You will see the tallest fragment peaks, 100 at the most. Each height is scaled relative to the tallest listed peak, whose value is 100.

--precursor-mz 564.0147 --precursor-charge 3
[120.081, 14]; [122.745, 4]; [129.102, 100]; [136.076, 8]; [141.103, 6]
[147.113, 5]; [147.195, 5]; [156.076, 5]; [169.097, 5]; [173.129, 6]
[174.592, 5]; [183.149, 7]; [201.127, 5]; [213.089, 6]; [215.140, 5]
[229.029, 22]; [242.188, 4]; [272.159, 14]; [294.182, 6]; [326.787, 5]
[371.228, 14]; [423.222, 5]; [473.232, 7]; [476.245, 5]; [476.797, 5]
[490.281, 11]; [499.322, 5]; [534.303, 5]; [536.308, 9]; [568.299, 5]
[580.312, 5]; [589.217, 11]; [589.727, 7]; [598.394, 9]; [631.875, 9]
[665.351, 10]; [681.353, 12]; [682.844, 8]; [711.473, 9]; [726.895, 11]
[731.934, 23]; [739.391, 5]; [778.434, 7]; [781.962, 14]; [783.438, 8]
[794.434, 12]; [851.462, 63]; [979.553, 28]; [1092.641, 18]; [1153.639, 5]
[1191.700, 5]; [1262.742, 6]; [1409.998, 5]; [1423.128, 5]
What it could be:
1. KVSIAVIKGLTYLRE 99%
Elemental formula: C78H136N20O21 | Theoretical neutral mass: 1689.0189 Da | Mass error: +2.0 ppm | Matched intensity: 42% | Bonds covered: 9 of 14 | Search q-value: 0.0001 | From protein: Dual specificity mitogen-activated protein kinase kinase 1 (MAP2K1, Q02750) | Protein's organism: Homo sapiens | Measured neutral mass: 1689.022 Da | Order not fixed by the main ion series: K1-V2, S3-I4, Y12-E15
What each peak is: {"y7": 851.462, "y8": 979.553, "y13(2+)": 731.934, "y9": 1092.641, "int. SIA": 272.159, "int. VSIA": 371.228, "y5": 681.353, "y6": 794.434, "y8(2+)": 490.281, "b7": 711.473, "b6": 598.394, "y11(2+)": 631.875, "Y immonium": 136.076, "y11": 1262.742, "y10": 1191.700, "y4": 580.312, "int. TYLR": 534.303, "b5": 499.322}
Likely also present: KTQDPAKAPNTPDILEIEFK [z=4] - y1 147.113, y2 294.182, y3 423.222, b4 473.232, y4 536.308, y5 665.351, y6 778.434

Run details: Sampled organism(s): Homo sapiens. The proteins were cleaved with Lys-N. Precursors were fragmented using HCD; instrument: Orbitrap Eclipse.